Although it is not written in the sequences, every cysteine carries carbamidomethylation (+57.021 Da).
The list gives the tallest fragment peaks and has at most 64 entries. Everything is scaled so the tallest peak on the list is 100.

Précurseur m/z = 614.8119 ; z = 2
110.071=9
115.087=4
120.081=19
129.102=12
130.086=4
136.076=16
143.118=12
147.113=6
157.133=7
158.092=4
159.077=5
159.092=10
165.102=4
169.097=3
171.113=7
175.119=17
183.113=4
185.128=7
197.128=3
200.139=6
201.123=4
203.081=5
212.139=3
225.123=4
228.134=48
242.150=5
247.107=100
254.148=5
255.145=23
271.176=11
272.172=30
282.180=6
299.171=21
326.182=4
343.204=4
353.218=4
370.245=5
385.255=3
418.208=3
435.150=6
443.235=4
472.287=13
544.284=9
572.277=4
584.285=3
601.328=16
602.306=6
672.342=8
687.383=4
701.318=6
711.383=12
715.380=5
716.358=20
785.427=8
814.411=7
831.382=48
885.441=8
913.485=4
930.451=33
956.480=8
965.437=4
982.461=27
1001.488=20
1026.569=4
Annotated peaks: 143.118 [internal GL-CO]; 157.133 [internal LA-CO]; 158.092 [y_1-NH3]; 171.113 [internal GL]; 175.119 [y_1]; 183.113 [internal SI-H2O]; 185.128 [internal LA]; 200.139 [a_3]; 201.123 [internal SI]; 228.134 [b_3]; 242.150 [internal GLA]; 255.145 [y_2-NH3]; 271.176 [a_4]; 272.172 [y_2]; 299.171 [b_4]; 385.255 [y_3]; 472.287 [y_4]; 601.328 [y_5]; 716.358 [y_6]; 831.382 [y_7]; 930.451 [y_8]; 1001.488 [y_9]
Sequence: GGLAVDDESIPR (confidence 0.99)
Calculated mass: 1227.6095 Da; Mass error: -0.2 ppm; Intensity explained: 49%

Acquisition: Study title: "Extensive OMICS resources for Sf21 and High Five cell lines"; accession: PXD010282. The study's record names Spodoptera frugiperda and Trichoplusia ni. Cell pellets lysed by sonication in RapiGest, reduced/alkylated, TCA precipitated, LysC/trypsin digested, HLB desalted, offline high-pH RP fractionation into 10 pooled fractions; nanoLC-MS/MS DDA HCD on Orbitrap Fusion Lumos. The sample: strain: Sf21; material: cells; extract: tryptic peptides, high pH reversed-phase prefractionated; method: MaxQuant Andromeda peak list, HCD FTMS. Proteins were subjected to digestion with trypsin. Fragments with a clear isotope pattern were recalculated as singly charged ions.